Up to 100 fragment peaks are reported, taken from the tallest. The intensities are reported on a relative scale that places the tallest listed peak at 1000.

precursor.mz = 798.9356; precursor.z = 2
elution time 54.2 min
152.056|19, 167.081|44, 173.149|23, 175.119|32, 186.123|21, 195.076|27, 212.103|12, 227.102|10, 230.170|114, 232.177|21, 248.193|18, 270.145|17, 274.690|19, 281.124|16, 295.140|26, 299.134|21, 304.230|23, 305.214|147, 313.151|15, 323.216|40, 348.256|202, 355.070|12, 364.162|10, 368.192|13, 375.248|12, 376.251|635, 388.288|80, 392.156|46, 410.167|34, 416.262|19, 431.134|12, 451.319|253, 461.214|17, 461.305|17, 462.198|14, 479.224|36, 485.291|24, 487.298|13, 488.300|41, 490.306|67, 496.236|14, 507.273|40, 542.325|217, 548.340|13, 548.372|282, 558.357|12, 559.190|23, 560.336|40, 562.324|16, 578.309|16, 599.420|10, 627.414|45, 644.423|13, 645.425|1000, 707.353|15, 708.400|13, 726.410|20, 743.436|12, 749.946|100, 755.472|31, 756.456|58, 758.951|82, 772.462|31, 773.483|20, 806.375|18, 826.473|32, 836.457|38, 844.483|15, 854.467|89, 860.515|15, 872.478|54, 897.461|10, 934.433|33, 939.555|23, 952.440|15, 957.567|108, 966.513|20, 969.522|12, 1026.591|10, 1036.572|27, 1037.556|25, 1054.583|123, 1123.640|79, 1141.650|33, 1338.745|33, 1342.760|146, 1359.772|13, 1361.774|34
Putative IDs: {"(tmtpro)-APS(ph)PSQPPK(tmtpro)": "near certain"}
Modifications: a TMTpro tag on the N-terminus, phosphorylation on S3 and a TMTpro tag on K9
Formula: C56[13C]14H116N13[15N]4O22P
Theoretical neutral mass: 1595.8570 Da
Precursor error: -0.2 ppm
Matched intensity: 65%
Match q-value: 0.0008
From protein: Sister chromatid cohesion protein PDS5 homolog B (Pds5b, Q4VA53)
Residues: 1379-1387
Taxon: Mus musculus
Fragment assignments:
295.140	int(PSQ-H2O)
305.214	cleaved tag
313.151	int(PSQ)
348.256	a_1
376.251	b_1
451.319	y_1
542.325	b_3-H3PO4
548.372	y_2
562.324	y_8-H3PO4++
627.414	y_3-H2O
645.425	y_3
726.410	b_5-H3PO4
749.946	prec-H3PO4++
755.472	y_4-H2O
756.456	y_4-NH3
773.483	y_4
806.375	b_5-H2O
854.467	b_6-H3PO4
860.515	y_5
934.433	b_6-H2O
939.555	y_6-H2O
952.440	b_6
957.567	y_6
1026.591	y_7-H3PO4
1123.640	y_8-H3PO4

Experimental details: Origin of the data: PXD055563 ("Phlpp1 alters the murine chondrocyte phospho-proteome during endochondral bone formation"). The biological material was derived from Mus musculus. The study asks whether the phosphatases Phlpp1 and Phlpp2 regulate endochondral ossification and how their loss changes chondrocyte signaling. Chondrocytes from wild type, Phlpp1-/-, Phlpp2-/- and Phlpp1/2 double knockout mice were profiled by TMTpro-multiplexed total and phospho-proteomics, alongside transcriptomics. Experimental condition: material: chondrocytes; extract: phosphopeptide enriched (Fe-NTA); fraction: 09. Proteins were proteolysed with trypsin. Mass spectrometer: Orbitrap Fusion Lumos.